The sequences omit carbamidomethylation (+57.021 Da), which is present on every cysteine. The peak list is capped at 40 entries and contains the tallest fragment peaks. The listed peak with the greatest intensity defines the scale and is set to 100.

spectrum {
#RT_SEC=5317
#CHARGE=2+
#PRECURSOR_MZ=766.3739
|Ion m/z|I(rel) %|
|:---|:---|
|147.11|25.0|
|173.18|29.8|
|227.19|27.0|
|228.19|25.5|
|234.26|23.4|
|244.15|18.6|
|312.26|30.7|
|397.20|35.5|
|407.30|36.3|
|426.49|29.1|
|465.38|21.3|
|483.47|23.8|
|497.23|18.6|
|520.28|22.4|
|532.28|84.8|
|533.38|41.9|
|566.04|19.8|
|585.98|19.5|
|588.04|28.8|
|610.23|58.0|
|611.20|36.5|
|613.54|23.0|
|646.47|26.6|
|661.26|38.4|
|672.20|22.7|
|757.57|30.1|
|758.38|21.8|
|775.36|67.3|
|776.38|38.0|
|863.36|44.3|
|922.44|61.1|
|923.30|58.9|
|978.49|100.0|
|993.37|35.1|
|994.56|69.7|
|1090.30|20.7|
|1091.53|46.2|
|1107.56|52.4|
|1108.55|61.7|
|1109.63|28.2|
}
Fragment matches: 147.11: y1 | 234.26: y2 | 532.28: y5 | 661.26: y6 | 775.36: y7 | 922.44: y8 | 993.37: y9 | 497.23: y9²⁺ | 1107.56: y10 | 312.26: b3 | 610.23: b6 | 407.30: b4-H2O | 757.57: p-H2O²⁺ | 776.38: y7 isotope
Possible peptides: {"(pyro)-QISINAFNEPNSSK": "very high"}
PTMs: cyclisation to pyroglutamate on the N-terminus | Calculated mass: 1530.7314 Da | Explained intensity: 40% | Organism: Danio rerio | Neutral mass: 1530.733 Da | Order not fixed by the main ion series: Q1-S3, P10-S12

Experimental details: Sample species: Danio rerio. Proteolysis was carried out with trypsin. Spectra were recorded on LTQ Orbitrap using HCD fragmentation. Fragment tolerance: 0.5 m/z.